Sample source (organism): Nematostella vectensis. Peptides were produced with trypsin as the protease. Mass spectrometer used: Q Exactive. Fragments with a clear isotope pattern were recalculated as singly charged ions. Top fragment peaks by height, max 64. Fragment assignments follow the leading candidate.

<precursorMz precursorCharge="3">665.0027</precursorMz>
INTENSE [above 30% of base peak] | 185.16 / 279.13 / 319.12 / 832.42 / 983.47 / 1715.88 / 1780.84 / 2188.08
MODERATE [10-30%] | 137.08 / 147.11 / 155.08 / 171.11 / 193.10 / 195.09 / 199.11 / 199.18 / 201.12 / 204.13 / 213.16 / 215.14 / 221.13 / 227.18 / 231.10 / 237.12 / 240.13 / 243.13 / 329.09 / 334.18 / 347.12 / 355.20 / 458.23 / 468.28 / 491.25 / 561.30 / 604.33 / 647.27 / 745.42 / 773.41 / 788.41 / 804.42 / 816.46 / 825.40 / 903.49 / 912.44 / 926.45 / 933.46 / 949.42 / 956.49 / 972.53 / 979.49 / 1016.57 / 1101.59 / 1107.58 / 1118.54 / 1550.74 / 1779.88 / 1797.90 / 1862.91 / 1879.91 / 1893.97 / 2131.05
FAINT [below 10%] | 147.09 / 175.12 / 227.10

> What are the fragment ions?
147.11 [y1]; 185.16 [a2]; 204.13 [y2]; 213.16 [b2]; 237.12 [y5-H2O^2]; 491.25 [y5]; 604.33 [y6]; 832.42 [y8]; 979.49 [y9]; 1107.58 [y10]; 1550.74 [y14]; 1780.84 [y16]; 1879.91 [y17]

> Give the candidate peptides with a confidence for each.
  IVTEEDAQKFPMITGEGK | firm, 99%

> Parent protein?
PPM-type phosphatase domain-containing protein (NEMVEDRAFT_v1g103056, A7S3F1), residues 285 to 302.

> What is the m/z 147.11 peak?
At m/z 147.11 the ion is y1, which denotes the last residue (K), charge 1+.